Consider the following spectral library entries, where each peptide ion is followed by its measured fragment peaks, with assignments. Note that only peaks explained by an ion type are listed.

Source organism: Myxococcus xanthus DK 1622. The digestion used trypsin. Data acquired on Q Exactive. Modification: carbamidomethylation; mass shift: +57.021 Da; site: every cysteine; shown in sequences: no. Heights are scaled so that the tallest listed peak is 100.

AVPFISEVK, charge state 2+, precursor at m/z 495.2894
70.0660   100 imm P
72.0816   47 imm V
84.0450   3 imm E-H2O
84.0815   6 imm K-NH3
86.0971   24 imm L/I
102.0556   3 imm E
120.0810   8 imm F
129.1024   12 y1-H2O
130.0863   7 y1-NH3
143.1180   41 a2
147.1129   10 y1
169.1336   17 int VP-CO
171.1128   16 b2
197.1285   12 int VP
201.1240   2 int IS
217.1338   27 int PF-CO
245.1284   20 int PF
246.1812   15 y2
330.1682   2 int ISE
358.2123   5 int PFI
410.2340   26 y7^2+
462.2559   10 y4
574.2880   6 int PFISE
575.3416   19 y5
722.4080   17 y6
819.4610   13 y7
Assignment confidence: very high

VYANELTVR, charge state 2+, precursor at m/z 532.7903
74.0608   5 imm T
84.0451   12 imm E-H2O
86.0971   76 imm L/I
87.0559   4 imm N
102.0555   8 imm E
112.0872   4 imm R-NH3
136.0757   100 imm Y
158.0925   4 y1-NH3
173.1287   6 int TV-CO
175.1189   28 y1
183.1127   4 int TV-H2O
186.0874   5 int AN
201.1233   7 int TV
207.1127   9 int YA-CO
215.1394   3 int LT
235.1069   4 int YA
235.1438   71 a2
244.0927   6 int NE
263.1388   31 b2
274.1867   3 y2
315.1300   3 int ANE
334.1751   4 b3
375.2360   9 y3
488.3192   15 y4
617.3615   8 y5
731.4039   23 y6
785.4109   4 y7-NH3
802.4407   69 y7
965.5071   16 y8
Assignment confidence: very high

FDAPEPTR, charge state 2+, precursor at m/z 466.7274
70.0660   22 imm P
74.0609   8 imm T
84.0450   5 imm E-H2O
102.0554   5 imm E
112.0874   1 imm R-NH3
120.0811   100 imm F
141.1023   6 int AP-CO
158.0929   2 y1-NH3
169.0970   4 int AP
175.1191   11 y1
199.1077   11 int PT
227.1021   11 int PE
235.1077   33 a2
259.1405   1 y2-NH3
263.1027   75 b2
276.1690   1 y2
298.1400   1 int APE
300.1611   41 y5^2+
334.1390   6 b3
335.6800   4 y6^2+
356.1920   7 y3-NH3
373.2195   47 y3
484.2510   1 y4-H2O
502.2615   12 y4
599.3148   65 y5
670.3521   33 y6
767.3695   1 y7-H2O
785.3784   13 y7
Assignment confidence: very high

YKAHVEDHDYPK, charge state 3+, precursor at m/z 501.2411
110.0717   26 imm H
129.1024   100 y1-H2O
130.0864   9 y1-NH3
136.0758   54 imm Y
147.1128   15 y1
226.1546   8 y2-H2O
244.1655   31 y2
275.1392   3 b2-NH3
292.1656   5 b2
308.1714   6 int AHV
407.2293   10 y3
497.1635   3 int EDHD
522.2546   3 y4
548.2455   14 b9^2+
570.2589   9 y9^2+
605.7778   10 y10^2+
629.7806   3 b10^2+
669.8246   5 y11^2+
774.3453   4 y6
903.3876   8 y7
1002.4523   9 y8
Assignment confidence: very high